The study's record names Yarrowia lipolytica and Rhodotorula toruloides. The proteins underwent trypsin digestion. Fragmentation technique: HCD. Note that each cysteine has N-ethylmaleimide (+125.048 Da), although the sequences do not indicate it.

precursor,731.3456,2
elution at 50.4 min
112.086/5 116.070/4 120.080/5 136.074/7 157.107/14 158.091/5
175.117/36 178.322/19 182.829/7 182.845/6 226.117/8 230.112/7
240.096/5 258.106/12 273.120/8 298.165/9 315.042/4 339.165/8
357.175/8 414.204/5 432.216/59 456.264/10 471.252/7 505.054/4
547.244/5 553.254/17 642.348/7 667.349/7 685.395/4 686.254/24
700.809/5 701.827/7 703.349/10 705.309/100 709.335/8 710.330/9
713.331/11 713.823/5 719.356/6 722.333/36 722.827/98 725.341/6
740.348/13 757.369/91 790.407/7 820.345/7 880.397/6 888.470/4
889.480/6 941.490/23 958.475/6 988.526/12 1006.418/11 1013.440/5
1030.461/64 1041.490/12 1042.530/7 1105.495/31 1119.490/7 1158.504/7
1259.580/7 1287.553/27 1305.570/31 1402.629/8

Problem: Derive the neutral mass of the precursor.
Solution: Subtract 1.00728 from the m/z and multiply the result by 2: 1460.677 Da.

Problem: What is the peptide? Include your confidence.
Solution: RWIWDGTDQER
Posterior probability: 99%

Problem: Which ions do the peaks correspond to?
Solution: 175.117 y1 | 432.216 y3 | 547.244 y4 | 705.309 y6 | 820.345 y7 | 1006.418 y8 | 1119.490 y9 | 1305.570 y10 | 456.264 b3 | 642.348 b4 | 757.369 b5 | 1030.461 b8 | 1158.504 b9 | 1287.553 b10 | 157.107 y1-H2O | 158.091 y1-NH3 | 414.204 y3-H2O | 740.348 b5-NH3 | 1013.440 b8-NH3 | 722.333 precursor-H2O^2 | 722.827 precursor-NH3^2 | 230.112 internal QE-CO | 240.096 internal QE-H2O | 258.106 internal QE | 112.086 R-NH3 immonium

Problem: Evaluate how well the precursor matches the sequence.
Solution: m/z calculated: 731.3471. Resulting error: -2.1 ppm.